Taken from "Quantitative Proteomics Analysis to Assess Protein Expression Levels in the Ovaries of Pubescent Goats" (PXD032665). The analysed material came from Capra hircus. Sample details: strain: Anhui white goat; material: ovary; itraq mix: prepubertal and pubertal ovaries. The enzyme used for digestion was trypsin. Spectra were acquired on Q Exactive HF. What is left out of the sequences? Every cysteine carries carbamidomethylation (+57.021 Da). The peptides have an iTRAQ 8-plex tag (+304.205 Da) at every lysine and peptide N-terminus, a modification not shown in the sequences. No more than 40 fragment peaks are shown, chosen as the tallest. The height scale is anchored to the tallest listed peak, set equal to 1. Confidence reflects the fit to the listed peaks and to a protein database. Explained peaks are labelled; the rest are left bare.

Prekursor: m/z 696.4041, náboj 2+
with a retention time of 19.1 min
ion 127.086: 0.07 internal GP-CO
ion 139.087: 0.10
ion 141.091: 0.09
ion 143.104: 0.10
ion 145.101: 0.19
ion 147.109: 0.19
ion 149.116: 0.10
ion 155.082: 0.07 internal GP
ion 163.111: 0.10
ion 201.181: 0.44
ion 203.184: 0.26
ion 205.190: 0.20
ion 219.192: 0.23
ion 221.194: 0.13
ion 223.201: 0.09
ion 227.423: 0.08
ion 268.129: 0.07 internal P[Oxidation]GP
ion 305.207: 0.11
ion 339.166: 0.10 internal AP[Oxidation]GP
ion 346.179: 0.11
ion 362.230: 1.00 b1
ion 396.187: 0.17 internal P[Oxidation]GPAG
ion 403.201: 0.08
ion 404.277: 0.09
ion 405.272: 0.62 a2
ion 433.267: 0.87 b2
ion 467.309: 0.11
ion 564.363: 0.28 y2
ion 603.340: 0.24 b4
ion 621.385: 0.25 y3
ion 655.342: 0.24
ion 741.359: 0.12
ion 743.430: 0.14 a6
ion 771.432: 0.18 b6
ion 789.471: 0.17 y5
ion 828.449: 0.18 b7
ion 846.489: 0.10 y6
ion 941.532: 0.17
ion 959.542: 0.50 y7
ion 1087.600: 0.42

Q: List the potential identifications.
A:
1. GAP[Oxidation]GPAGP[Oxidation]K	highly likely

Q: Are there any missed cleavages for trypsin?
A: No missed sites.

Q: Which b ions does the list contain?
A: b1, b2, b4, b6 and b7.

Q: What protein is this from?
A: Collagen alpha-1(I) chain (A0A8C2SF20), residues 511 to 519 (not unique: other genes encoding it, 1).